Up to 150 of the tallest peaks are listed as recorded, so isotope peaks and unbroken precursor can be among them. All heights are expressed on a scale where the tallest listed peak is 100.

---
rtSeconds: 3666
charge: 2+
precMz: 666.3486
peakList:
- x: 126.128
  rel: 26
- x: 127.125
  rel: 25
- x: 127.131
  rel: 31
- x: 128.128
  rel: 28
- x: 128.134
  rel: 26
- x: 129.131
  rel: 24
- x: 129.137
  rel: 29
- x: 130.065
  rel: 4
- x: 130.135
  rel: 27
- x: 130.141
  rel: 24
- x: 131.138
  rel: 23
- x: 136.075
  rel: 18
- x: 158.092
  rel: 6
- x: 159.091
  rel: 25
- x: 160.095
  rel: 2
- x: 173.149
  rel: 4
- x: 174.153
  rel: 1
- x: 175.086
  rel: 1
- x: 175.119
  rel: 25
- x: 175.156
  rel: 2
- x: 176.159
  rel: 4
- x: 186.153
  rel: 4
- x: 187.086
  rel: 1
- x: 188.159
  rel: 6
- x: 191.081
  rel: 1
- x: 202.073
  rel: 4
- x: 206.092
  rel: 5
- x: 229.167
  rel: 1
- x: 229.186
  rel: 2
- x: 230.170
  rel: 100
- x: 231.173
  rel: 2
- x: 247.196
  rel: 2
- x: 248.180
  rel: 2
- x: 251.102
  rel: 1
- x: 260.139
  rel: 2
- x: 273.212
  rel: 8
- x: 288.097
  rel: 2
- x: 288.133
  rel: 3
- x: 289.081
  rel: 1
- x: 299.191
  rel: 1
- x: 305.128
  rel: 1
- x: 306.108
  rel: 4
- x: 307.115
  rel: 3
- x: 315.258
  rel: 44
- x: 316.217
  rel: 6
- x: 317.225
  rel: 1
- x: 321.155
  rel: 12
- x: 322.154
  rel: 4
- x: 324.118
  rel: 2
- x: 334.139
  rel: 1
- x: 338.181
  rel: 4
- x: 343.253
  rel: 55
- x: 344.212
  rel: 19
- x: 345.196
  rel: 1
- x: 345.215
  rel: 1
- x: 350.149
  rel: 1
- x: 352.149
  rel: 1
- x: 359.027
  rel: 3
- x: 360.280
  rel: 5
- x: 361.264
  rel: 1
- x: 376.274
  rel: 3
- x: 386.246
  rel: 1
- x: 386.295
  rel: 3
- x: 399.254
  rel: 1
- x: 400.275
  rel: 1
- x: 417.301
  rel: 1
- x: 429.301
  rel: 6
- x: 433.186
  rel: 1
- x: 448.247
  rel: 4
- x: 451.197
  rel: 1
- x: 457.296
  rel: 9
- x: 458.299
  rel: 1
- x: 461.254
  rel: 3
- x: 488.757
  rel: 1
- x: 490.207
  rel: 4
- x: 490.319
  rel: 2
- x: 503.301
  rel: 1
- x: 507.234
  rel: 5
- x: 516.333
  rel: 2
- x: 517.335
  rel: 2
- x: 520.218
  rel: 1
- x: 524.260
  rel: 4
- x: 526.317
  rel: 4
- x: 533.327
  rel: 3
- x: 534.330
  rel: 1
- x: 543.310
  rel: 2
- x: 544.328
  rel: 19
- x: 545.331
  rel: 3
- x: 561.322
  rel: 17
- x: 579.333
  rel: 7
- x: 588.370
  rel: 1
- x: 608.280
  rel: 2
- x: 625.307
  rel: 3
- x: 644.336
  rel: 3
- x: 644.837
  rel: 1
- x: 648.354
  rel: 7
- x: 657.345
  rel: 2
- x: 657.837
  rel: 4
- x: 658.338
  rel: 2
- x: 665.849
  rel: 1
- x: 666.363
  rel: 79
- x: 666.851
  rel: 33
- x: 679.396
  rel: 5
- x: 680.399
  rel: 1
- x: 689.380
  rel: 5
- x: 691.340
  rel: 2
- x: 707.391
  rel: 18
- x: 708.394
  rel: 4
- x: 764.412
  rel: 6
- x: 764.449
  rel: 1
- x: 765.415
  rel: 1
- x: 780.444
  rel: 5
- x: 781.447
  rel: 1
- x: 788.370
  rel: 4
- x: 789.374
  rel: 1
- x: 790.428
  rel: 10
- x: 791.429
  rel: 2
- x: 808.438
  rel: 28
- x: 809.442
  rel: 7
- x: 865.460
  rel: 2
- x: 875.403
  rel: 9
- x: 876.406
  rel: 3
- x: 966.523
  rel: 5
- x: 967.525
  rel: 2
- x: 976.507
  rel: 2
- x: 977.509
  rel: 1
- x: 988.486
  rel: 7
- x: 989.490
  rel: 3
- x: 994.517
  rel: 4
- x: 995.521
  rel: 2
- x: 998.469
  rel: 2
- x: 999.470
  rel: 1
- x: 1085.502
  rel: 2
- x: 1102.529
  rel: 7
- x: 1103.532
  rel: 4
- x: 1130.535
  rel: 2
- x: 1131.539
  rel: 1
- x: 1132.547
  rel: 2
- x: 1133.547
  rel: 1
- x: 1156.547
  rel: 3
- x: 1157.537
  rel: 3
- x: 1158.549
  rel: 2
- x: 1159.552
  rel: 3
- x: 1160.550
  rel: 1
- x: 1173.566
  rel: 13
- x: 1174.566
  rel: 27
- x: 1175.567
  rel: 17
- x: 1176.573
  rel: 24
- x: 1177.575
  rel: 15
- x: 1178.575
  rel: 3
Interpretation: [TMT6plex]-NLSYTWYR
ID confidence: secure
Close rivals: -
Modifications: a TMT 6/10/11-plex tag on the N-terminus
Elemental formula: C60[13C]4H91N14[15N]O16
Share of listed intensity explained: 57%
Cleavages seen: 7 of 7
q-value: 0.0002
Protein's organism: Drosophila melanogaster
Fragment assignments:
* 126.128 = tag reporter
* 127.125 = tag reporter
* 127.131 = tag reporter
* 128.128 = tag reporter
* 128.134 = tag reporter
* 129.131 = tag reporter
* 129.137 = tag reporter
* 130.135 = tag reporter
* 130.141 = tag reporter
* 131.138 = tag reporter
* 136.075 = imm Y
* 158.092 = y1-NH3
* 159.091 = imm W
* 160.095 = imm W M+1
* 175.119 = y1
* 230.170 = cleaved tag
* 231.173 = cleaved tag M+1
* 316.217 = a1
* 321.155 = y2-NH3
* 334.139 = internal SYT-H2O
* 338.181 = y2
* 344.212 = b1
* 345.215 = b1 M+1
* 352.149 = internal SYT
* 429.301 = a2
* 433.186 = internal YTW-H2O
* 451.197 = internal YTW
* 457.296 = b2
* 458.299 = b2 M+1
* 507.234 = y3-NH3
* 516.333 = a3
* 524.260 = y3
* 526.317 = b3-H2O
* 544.328 = b3
* 545.331 = b3 M+1
* 608.280 = y4-NH3
* 625.307 = y4
* 657.345 = parent-H2O++
* 657.837 = parent-NH3++
* 658.338 = parent-NH3++ M+1
* 679.396 = a4
* 680.399 = a4 M+1
* 689.380 = b4-H2O
* 707.391 = b4
* 708.394 = b4 M+1
* 780.444 = a5
* 781.447 = a5 M+1
* 788.370 = y5
* 789.374 = y5 M+1
* 790.428 = b5-H2O
* 791.429 = b5-H2O M+1
* 808.438 = b5
* 809.442 = b5 M+1
* 875.403 = y6
* 876.406 = y6 M+1
* 966.523 = a6
* 967.525 = a6 M+1
* 976.507 = b6-H2O
* 977.509 = b6-H2O M+1
* 988.486 = y7
* 989.490 = y7 M+1
* 994.517 = b6
* 995.521 = b6 M+1

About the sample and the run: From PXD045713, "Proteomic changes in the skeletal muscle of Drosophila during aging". Sample species: Drosophila melanogaster. Experimental condition: run type: fraction series; strain: w1118; material: thorax (skeletal muscle), male; mixed conditions: age 1 week and 8 weeks; fraction: 5. The protease used was trypsin. Fragment spectra were generated by HCD and measured on Orbitrap Fusion.